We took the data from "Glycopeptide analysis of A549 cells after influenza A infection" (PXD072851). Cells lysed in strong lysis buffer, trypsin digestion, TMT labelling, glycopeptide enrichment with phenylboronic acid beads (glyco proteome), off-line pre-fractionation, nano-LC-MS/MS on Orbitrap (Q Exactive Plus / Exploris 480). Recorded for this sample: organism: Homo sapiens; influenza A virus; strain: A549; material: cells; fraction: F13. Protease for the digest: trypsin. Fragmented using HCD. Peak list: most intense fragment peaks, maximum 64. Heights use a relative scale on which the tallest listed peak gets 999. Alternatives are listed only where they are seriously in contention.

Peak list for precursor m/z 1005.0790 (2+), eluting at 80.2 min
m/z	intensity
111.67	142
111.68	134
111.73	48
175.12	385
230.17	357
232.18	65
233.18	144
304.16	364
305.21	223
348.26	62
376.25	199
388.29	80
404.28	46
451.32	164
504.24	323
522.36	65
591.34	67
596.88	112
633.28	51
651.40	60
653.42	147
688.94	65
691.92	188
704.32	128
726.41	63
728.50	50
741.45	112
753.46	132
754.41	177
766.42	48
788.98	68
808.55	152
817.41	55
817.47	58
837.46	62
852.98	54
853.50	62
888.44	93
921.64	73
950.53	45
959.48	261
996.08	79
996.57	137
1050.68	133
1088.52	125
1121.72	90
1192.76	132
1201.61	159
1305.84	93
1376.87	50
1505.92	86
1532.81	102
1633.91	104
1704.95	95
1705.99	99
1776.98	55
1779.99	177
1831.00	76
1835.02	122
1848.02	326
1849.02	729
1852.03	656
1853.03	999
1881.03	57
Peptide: [TMTpro]-AK[TMTpro]LEAAIAEAEER [0.99]
Calculated mass: 2008.1450 Da | Error: -0.8 ppm | Share of listed intensity explained: 43% | Bonds covered: 12 of 12 | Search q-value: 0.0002 | Source protein: Keratin, type II cytoskeletal 7 (KRT7, P08729) | Protein positions: 330-342 | Species: Homo sapiens | Order taken from the database: none
Peak labels: 175.12 is y1 | 304.16 is y2 | 504.24 is y4 | 633.28 is y5 | 704.32 is y6 | 817.41 is y7 | 888.44 is y8 | 959.48 is y9 | 1088.52 is y10 | 1201.61 is y11 | 1633.91 is y12 | 376.25 is b1 | 808.55 is b2 | 921.64 is b3 | 1050.68 is b4 | 1121.72 is b5 | 1192.76 is b6 | 596.88 is b6++ | 1305.84 is b7 | 653.42 is b7++ | 1376.87 is b8 | 688.94 is b8++ | 1505.92 is b9 | 753.46 is b9++ | 788.98 is b10++ | 1705.99 is b11 | 853.50 is b11++ | 348.26 is a1 | 996.08 is prec-H2O++ | 996.57 is prec-NH3++ | 305.21 is intact tag
Another precursor seems to contribute: [TMTpro]-AASGYPVK[TMTpro]VPLEVQEADEAK[TMTpro]/3 at m/z 1005.24, with 451.32 is y1 | 522.36 is y2 | 591.34 is b4 | 651.40 is y3 | 754.41 is b5 | 766.42 is y4 | 837.46 is y5 | 950.53 is b7 | 1532.81 is y11